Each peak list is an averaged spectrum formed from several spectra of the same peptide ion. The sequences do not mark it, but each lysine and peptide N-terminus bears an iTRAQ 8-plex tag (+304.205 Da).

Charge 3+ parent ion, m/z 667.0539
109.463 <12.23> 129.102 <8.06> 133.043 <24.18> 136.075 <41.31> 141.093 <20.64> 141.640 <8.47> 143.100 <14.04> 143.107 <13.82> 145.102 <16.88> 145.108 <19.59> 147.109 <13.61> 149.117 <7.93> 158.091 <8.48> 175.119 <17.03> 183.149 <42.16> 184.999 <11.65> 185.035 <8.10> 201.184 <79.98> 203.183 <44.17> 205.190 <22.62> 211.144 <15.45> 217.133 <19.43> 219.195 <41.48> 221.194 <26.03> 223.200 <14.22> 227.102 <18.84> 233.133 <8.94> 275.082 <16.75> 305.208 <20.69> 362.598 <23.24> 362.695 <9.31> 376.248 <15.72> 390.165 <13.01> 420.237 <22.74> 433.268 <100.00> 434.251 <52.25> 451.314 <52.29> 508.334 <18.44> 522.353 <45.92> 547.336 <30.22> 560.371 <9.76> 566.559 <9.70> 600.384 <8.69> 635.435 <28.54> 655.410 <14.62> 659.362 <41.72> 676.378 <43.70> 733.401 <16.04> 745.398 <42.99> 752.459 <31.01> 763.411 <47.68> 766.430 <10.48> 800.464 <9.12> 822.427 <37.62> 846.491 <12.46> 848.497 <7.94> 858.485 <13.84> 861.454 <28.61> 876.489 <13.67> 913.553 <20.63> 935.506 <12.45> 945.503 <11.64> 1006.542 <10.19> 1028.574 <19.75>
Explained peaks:
ion	m/z
y1	451.314
y2	508.334
y4	752.459
b1	433.268
b3	659.362
b4	822.427
b5	935.506
b6	1006.542
internal PEY	390.165
imm. Y	136.075
intact tag	305.208
Sequences that fit: {"QPEYLAIQPFGK": "confident"}
Molecular formula: C80[13C]14H147N21[15N]2O24
Share of listed intensity explained: 25%
Backbone bonds with an ion: 8 of 11
Order not shown by the fragments: P2-E3, I7-Q8, P9-F10

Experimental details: Sample species: Arabidopsis thaliana. Fragmented using HCD.